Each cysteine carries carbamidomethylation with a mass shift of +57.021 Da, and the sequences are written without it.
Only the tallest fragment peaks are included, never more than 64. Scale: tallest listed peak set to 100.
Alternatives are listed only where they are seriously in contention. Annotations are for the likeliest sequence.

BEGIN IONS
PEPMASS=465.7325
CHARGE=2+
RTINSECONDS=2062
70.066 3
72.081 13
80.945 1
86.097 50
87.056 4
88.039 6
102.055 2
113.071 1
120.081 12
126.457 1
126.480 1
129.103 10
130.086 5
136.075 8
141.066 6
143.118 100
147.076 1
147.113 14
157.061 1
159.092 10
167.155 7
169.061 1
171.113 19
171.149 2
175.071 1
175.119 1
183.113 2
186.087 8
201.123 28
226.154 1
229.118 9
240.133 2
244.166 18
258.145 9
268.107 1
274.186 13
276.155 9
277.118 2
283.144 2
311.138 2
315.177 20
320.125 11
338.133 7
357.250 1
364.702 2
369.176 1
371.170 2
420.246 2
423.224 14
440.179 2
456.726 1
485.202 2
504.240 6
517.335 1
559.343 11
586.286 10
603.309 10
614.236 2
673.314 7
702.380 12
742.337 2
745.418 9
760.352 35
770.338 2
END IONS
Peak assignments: 86.097: L/I immonium; 102.055: E immonium; 120.081: F immonium; 129.103: y1-H2O; 130.086: y1-NH3; 136.075: Y immonium; 143.118: a2; 147.076: internal-SS-CO; 147.113: y1; 157.061: internal-SS-H2O; 171.113: b2; 175.071: internal-SS; 183.113: internal-LS-H2O; 201.123: internal-LS; 240.133: b3-H2O; 258.145: b3; 276.155: y2; 277.118: internal-FE; 283.144: internal-YF-CO; 311.138: internal-YF; 320.125: internal-SSY-H2O; 338.133: internal-SSY; 423.224: y3; 440.179: internal-YFE; 456.726: prec-H2O(2+); 485.202: internal-SSYF; 586.286: y4; 673.314: y5; 742.337: y6-H2O; 760.352: y6
Likeliest peptide: GLSSYFEK (prob. 99%)
PTMs: none
Elemental formula: C43H63N9O14
Error: +1.1 ppm
Share of listed intensity explained: 66%
Backbone bonds with an ion: 6 of 7
Neutral mass: 929.450 Da
Cleavage: one end was not made by the enzyme
Residues whose order the peaks leave open: G1-L2

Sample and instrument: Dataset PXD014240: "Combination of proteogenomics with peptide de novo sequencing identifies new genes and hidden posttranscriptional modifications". Sample from Sordaria macrospora. Sample details: strain: R19027 (wild type); genotype: wild type; genome: PRJNA391581; material: mycelium; time: 7 days; medium: BMM liquid medium; method: trypsin digestion, pH 8. Peptides were generated by digestion with trypsin.